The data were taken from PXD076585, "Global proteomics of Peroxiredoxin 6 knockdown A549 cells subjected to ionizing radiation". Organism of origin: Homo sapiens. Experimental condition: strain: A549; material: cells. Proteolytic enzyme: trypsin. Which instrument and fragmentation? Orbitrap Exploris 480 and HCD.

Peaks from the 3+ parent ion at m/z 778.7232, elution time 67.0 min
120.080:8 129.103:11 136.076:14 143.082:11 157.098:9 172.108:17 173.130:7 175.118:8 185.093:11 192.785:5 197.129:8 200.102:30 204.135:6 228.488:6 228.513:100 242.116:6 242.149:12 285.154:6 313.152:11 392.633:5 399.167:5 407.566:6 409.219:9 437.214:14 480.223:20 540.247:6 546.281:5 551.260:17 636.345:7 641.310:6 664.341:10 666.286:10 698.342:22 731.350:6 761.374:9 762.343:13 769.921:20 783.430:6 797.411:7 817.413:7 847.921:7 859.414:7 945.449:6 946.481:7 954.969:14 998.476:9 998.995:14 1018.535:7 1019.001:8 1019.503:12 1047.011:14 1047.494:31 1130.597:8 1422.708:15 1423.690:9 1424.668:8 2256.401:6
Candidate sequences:
1. AAVPSGASTGIYEALELRD(+57.02)NDK [0.15]
2. AAVPSGASTGIYEALELRDND(+57.02)K [0.15]
3. AAVPSGASTGIYEALELRDNDK(+57.02) [0.10]
Measured neutral mass: 2333.148 Da
Ions assigned (top candidate): y6 at 817.413 | y6++ at 409.219 | y9 at 1130.597 | y11 at 1422.708 | y17++ at 954.969 | y18++ at 998.476 | y19++ at 1047.011 | y19+++ at 698.342 | b2 at 143.082 | b3 at 242.149 | y1-H2O at 129.103 | imm. Y at 136.076